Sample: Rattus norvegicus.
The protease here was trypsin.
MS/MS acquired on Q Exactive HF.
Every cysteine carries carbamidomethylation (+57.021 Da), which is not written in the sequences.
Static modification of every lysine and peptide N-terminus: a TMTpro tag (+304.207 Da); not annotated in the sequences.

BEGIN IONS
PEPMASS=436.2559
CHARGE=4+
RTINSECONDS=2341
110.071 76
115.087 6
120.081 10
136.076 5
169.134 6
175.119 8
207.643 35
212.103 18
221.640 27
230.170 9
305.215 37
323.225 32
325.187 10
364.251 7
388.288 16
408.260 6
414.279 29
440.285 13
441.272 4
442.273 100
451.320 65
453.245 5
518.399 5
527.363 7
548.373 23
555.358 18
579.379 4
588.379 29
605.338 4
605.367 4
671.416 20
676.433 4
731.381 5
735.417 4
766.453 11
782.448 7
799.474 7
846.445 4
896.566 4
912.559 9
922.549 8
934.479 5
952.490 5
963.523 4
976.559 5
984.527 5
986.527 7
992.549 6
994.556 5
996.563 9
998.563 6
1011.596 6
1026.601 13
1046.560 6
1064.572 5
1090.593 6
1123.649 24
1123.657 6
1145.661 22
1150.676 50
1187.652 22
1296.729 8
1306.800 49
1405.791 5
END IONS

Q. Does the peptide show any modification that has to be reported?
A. Yes. Modification(s): oxidation on M7.

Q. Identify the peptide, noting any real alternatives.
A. HLPNLQM(+15.99)HK
Confidence in the match: 0.99

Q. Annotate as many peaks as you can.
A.
* 110.071 = H immonium
* 212.103 = int PN
* 221.640 = b(1)++
* 305.215 = tag ion
* 325.187 = int LPN
* 414.279 = a(1)
* 442.273 = b(1)
* 451.320 = y(1)
* 453.245 = int PNLQ
* 527.363 = a(2)
* 555.358 = b(2)
* 588.379 = y(2)
* 671.416 = y(3)-CH4SO
* 735.417 = y(3)
* 766.453 = b(4)
* 799.474 = y(4)-CH4SO
* 846.445 = y(4)-NH3
* 912.559 = y(5)-CH4SO
* 976.559 = y(5)
* 1026.601 = y(6)-CH4SO
* 1090.593 = y(6)
* 1123.657 = y(7)-CH4SO
* 1187.652 = y(7)

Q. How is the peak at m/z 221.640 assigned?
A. Ion: b(1)++. m/z: 221.640. Corresponds to the first residue (H), charge 2+.

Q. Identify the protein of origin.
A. TP53-binding protein 1 (Tp53bp1, F1M842), residues 51 to 59.

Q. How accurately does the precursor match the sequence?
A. The mass error is -0.5 ppm, as the calculated m/z is 436.2561.